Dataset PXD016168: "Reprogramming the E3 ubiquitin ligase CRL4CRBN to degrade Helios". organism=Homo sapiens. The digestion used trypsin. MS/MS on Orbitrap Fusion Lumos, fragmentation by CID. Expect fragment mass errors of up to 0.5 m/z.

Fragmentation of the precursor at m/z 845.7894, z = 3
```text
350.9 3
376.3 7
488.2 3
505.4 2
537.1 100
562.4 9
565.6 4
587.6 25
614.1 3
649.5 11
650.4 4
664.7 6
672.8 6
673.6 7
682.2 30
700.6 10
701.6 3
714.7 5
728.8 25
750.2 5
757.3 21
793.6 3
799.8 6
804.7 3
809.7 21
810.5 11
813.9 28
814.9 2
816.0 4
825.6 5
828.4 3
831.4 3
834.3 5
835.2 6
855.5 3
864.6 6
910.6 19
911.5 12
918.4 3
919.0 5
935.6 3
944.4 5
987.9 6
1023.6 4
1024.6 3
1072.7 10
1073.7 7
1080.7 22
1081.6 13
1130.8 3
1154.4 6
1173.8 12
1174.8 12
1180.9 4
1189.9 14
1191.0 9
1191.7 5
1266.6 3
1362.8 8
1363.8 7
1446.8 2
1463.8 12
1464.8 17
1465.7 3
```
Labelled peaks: 376.3 [y1 +K(tmt)] | 505.4 [y2 +E] | 562.4 [y3 +G] | 649.5 [y4 +S] | 809.7 [y5 +C(cam)] | 910.6 [y6 +T] | 1023.6 [y7 +L] | 1362.8 [y11] | 682.2 [y11^2] | 1463.8 [y12 +T] | 918.4 [y15^2 +PC(cam)D] | 700.6 [b2 +(tmt)-K(tmt)L] | 350.9 [b2^2] | 1072.7 [b5 +PC(cam)D] | 537.1 [b5^2] | 1173.8 [b6 +T] | 664.7 [b8^2 +PG] | 728.8 [b9^2 +Q] | 757.3 [b10^2 +G] | 813.9 [b11^2 +L] | 1191.7 [y9-NH3] | 1446.8 [y12-NH3] | 587.6 [b1 or b6^2] | 1080.7 [y8 or b16^2] | 650.4 [y4+i] | 701.6 [b2+i] | 810.5 [y5+i] | 911.5 [y6+i] | 1024.6 [y7+i] | 1073.7 [b5+i] | 1363.8 [y11+i]
Best candidate: (tmt)-K(tmt)LPC(cam)DTPGQGLTC(cam)SGEK(tmt) - 0.99
Elemental formula: C99[13C]12H186N25[15N]3O34S2
Calculated mass: 2534.3441 Da
Precursor error: +0.9 ppm
Matched intensity: 70%
Bonds covered: 12 of 16
Protein's organism: Homo sapiens
Precursor neutral mass: 2534.346 Da
Order not shown by the fragments: K1-L2, P3-D5, P7-G8